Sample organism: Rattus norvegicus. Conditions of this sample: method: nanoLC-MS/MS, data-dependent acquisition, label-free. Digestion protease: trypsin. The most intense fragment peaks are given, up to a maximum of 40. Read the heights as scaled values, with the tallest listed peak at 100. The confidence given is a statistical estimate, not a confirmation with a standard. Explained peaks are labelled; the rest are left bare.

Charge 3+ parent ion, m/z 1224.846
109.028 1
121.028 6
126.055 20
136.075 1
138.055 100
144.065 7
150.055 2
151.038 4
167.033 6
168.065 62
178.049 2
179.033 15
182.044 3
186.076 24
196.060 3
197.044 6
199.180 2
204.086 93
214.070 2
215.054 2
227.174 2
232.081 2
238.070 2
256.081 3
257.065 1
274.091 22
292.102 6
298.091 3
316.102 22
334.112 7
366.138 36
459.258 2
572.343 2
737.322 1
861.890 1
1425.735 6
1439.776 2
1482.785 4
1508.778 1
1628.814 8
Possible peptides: no confident match
Neutral mass: 3671.516 Da